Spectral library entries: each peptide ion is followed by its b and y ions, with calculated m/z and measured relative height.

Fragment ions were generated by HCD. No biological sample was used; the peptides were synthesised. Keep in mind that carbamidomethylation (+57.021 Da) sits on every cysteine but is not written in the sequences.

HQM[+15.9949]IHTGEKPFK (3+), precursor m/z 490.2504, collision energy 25
```
1. 332.155 -- 100 b5 2+
2. 661.819 -- 67 b11 2+
3. 666.342 -- 67 y11 2+
4. 806.441 -- 67 y7
5. 382.679 -- 33 b6 2+
6. 705.393 -- 33 y6
```

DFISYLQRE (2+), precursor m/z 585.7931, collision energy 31
```
1. 795.400 -- 100 y6
2. 263.103 -- 40 b2
3. 908.484 -- 31 y7
4. 708.367 -- 25 y5
5. 545.304 -- 17 y4
6. 432.220 -- 11 y3
7. 304.162 -- 5 y2
8. 376.187 -- 4 b3
```

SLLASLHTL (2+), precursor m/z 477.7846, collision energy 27
```
1. 754.446 -- 100 y7
2. 201.123 -- 87 b2
3. 641.362 -- 82 y6
4. 570.325 -- 40 y5
5. 370.208 -- 27 y3
6. 314.207 -- 22 b3
7. 377.727 -- 9 y7 2+
8. 483.293 -- 6 y4
9. 132.102 -- 3 y1
10. 233.150 -- 3 y2
11. 385.245 -- 3 b4
```

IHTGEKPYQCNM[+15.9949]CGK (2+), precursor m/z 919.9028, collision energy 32
```
1. 251.150 -- 100 b2
2. 1173.449 -- 37 y9
3. 863.361 -- 26 y14 2+
4. 794.831 -- 25 y13 2+
5. 666.357 -- 24 b6
6. 352.198 -- 22 b3
7. 364.165 -- 18 y3
8. 538.262 -- 17 b5
9. 785.274 -- 15 y6
10. 1588.655 -- 13 y13
11. 1301.544 -- 12 y10
12. 204.134 -- 9 y2
13. 625.243 -- 7 y5
```

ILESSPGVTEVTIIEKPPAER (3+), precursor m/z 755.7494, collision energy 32
```
1. 569.304 -- 100 y5
2. 868.483 -- 82 y16 2+
3. 227.175 -- 64 b2
4. 939.526 -- 42 y8
5. 1153.658 -- 35 y10
6. 826.442 -- 30 y7
7. 697.399 -- 26 y6
8. 741.912 -- 17 y13 2+
9. 955.515 -- 17 y18 2+
10. 1020.036 -- 17 y19 2+
11. 1052.610 -- 17 y9
12. 1482.816 -- 17 y13
13. 911.999 -- 15 y17 2+
14. 356.218 -- 13 b3
15. 1252.726 -- 13 y11
16. 175.119 -- 10 y1
17. 819.957 -- 9 y15 2+
18. 684.356 -- 8 b7
19. 1381.769 -- 8 y12
20. 472.251 -- 7 y4
21. 791.446 -- 6 y14 2+
22. 443.250 -- 4 b4
23. 626.867 -- 4 y11 2+
24. 691.388 -- 4 y12 2+
25. 285.156 -- 3 y5 2+
26. 577.332 -- 3 y10 2+
27. 1076.578 -- 3 y20 2+
28. 304.162 -- 2 y2
29. 470.267 -- 2 y8 2+
30. 530.282 -- 2 b5
31. 884.472 -- 2 b9
32. 1213.631 -- 2 b12
33. 1638.906 -- 2 y15
34. 1735.959 -- 2 y16
```

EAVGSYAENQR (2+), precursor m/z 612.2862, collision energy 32
```
1. 924.417 -- 100 y8
2. 617.300 -- 49 y5
3. 201.087 -- 39 b2
4. 780.363 -- 34 y6
5. 867.396 -- 26 y7
6. 546.263 -- 21 y4
7. 1023.485 -- 17 y9
8. 417.220 -- 13 y3
9. 175.119 -- 6 y1
10. 303.178 -- 4 y2
11. 300.155 -- 3 b3
12. 390.685 -- 2 y6 2+
13. 357.177 -- 1 b4
```

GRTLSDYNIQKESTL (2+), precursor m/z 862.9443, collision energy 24
```
1. 703.357 -- 100 b12 2+
2. 630.321 -- 50 b6
3. 746.873 -- 50 b13 2+
4. 797.397 -- 50 b14 2+
5. 1020.511 -- 50 b9
6. 1148.569 -- 50 b10
7. 577.319 -- 25 y5
8. 907.427 -- 25 b8
9. 1095.568 -- 25 y9
10. 705.378 -- 12 y6
```

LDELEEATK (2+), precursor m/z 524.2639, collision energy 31
```
1. 934.436 -- 100 y8
2. 819.409 -- 84 y7
3. 229.118 -- 56 b2
4. 690.367 -- 47 y6
5. 577.283 -- 38 y5
6. 358.161 -- 24 b3
7. 448.240 -- 21 y4
8. 319.198 -- 17 y3
9. 147.113 -- 16 y1
10. 248.160 -- 13 y2
11. 410.208 -- 1 y7 2+
```

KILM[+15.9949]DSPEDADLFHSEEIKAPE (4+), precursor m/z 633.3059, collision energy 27
```
1. 609.620 -- 100 y16 3+
2. 245.113 -- 93 y2
3. 704.365 -- 84 b6
4. 800.878 -- 69 y14 2+
5. 801.374 -- 56 y21 3+
6. 707.846 -- 38 y12 2+
7. 743.365 -- 38 y13 2+
8. 913.926 -- 36 y16 2+
9. 148.060 -- 23 y1
10. 316.150 -- 22 y3
11. 352.686 -- 22 b6 2+
12. 617.333 -- 22 b5
13. 865.399 -- 21 y15 2+
14. 650.333 -- 19 y11 2+
15. 355.270 -- 15 b3
16. 593.791 -- 14 y10 2+
17. 502.306 -- 13 b4
18. 444.245 -- 12 y4
19. 523.247 -- 11 b9 2+
20. 520.256 -- 9 y9 2+
21. 242.186 -- 7 b2
22. 401.212 -- 7 b7 2+
23. 902.447 -- 7 y8
24. 930.460 -- 7 b8
25. 1045.487 -- 7 b9
26. 309.170 -- 6 b5 2+
27. 465.734 -- 6 b8 2+
28. 558.766 -- 6 b10 2+
29. 251.657 -- 4 b4 2+
30. 638.630 -- 4 y17 3+
31. 1039.505 -- 4 y9
32. 495.912 -- 3 y13 3+
33. 534.255 -- 3 y14 3+
```

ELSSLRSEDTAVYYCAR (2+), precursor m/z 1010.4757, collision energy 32
```
1. 1003.467 -- 100 y8
2. 1017.485 -- 88 b9
3. 945.954 -- 49 y16 2+
4. 175.119 -- 28 y1
5. 1334.568 -- 27 y11
6. 732.313 -- 20 y5
7. 1118.494 -- 18 y9
8. 1288.638 -- 17 b12
9. 686.383 -- 13 b6
10. 569.250 -- 12 y4
11. 406.187 -- 10 y3
12. 1451.701 -- 10 b13
13. 1189.570 -- 9 b11
14. 243.134 -- 8 b2
15. 246.156 -- 8 y2
16. 831.382 -- 8 y6
17. 1247.536 -- 8 y10
18. 745.838 -- 6 y12 2+
19. 802.380 -- 6 y13 2+
20. 889.412 -- 6 y15 2+
21. 595.288 -- 5 b11 2+
22. 644.823 -- 5 b12 2+
23. 845.896 -- 4 y14 2+
24. 1614.765 -- 4 b14
25. 417.198 -- 3 b4
26. 726.354 -- 3 b13 2+
27. 559.770 -- 2 b10 2+
28. 773.415 -- 2 b7
29. 1845.832 -- 2 b16
30. 330.166 -- 1 b3
31. 530.282 -- 1 b5
32. 1774.795 -- 1 b15
```

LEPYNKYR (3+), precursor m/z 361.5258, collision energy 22
```
1. 420.722 -- 100 y6 2+
2. 243.134 -- 14 b2
3. 580.320 -- 10 y4
4. 743.383 -- 9 y5
5. 338.182 -- 3 y2
6. 372.195 -- 3 y5 2+
7. 485.243 -- 3 y7 2+
8. 466.277 -- 2 y3
9. 175.119 -- 1 y1
```